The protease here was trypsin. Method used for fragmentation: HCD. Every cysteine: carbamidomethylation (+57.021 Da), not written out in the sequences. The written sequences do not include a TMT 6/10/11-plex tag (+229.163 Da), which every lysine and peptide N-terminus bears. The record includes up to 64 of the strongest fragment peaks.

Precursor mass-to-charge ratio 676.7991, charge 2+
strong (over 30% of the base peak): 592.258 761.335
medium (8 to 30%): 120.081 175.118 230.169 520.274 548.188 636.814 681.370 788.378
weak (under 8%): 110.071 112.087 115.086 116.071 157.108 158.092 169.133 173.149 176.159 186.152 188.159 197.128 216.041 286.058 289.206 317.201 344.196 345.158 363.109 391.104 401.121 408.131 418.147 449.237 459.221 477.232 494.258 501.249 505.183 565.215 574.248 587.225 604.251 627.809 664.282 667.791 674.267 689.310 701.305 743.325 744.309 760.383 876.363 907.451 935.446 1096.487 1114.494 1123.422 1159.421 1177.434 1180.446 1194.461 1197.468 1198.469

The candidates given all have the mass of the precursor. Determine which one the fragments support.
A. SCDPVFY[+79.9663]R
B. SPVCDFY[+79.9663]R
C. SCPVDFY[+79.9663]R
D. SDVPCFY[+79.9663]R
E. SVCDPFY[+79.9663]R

The answer is A. b and y ion matches: 12 for A, 6 for B, 8 for C, 6 for D and 6 for E.

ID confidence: almost certain, 99%
Labelled peaks: [(761.335, "y5"), (592.258, "b3"), (175.118, "y1"), (230.169, "intact tag"), (788.378, "b5"), (120.081, "F immonium"), (548.188, "y3-NH3"), (317.201, "b1"), (667.791, "precursor-H2O++"), (689.310, "b4"), (760.383, "a5"), (401.121, "y2-NH3"), (744.309, "y5-NH3"), (477.232, "b2"), (627.809, "precursor-H3PO4++"), (391.104, "int(FY[+79.9663])"), (216.041, "Y(ph) immonium"), (935.446, "b6"), (158.092, "y1-NH3"), (565.215, "y3"), (197.128, "int(PV)"), (289.206, "a1"), (574.248, "b3-H2O"), (907.451, "a6"), (449.237, "a2"), (418.147, "y2"), (169.133, "int(PV-CO)"), (112.087, "R-NH3 immonium"), (363.109, "int(FY[+79.9663]-CO)"), (344.196, "int(PVF)"), (587.225, "int(PVFY[+79.9663])"), (157.108, "y1-H2O"), (876.363, "y6"), (459.221, "b2-H2O"), (664.282, "y4")]